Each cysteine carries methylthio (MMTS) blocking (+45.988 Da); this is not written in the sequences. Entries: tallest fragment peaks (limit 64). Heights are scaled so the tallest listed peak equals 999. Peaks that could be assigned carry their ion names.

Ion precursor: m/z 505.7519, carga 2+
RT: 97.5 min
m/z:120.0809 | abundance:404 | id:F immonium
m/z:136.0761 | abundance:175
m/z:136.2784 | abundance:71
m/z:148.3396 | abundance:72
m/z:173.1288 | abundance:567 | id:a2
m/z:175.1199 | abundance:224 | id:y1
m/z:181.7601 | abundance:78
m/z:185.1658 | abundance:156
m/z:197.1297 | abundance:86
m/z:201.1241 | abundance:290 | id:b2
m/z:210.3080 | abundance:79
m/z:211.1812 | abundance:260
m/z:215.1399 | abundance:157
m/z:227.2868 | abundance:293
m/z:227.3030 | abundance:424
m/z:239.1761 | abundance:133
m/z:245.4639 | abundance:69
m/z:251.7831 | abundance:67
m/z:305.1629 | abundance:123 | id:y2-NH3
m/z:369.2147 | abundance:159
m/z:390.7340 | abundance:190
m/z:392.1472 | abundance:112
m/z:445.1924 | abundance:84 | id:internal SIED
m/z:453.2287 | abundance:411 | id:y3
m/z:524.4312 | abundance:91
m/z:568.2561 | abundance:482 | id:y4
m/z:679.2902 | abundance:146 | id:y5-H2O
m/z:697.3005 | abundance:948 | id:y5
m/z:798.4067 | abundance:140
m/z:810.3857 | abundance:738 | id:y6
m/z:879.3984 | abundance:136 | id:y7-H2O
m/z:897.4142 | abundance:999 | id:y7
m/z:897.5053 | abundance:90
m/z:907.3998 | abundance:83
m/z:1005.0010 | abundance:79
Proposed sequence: LSIEDMFR
Confidence: 0.99
Mods: none; Monoisotopic mass: 1009.4903 Da; Intensity explained: 64%; Backbone bonds with an ion: 6 of 7; Order not fixed by the main ion series: M6-F7

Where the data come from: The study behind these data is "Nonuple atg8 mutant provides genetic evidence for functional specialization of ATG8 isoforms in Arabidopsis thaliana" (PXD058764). Sample source (organism): Arabidopsis thaliana. Sample details: strain: Col-0; material: seedlings, 7-day-old; extract: streptavidin pull-down of biotinylated proteins, on-bead trypsin digest. Protein digestion was performed with trypsin. Peptides were fragmented with HCD and the spectra were recorded on Orbitrap Exploris 480.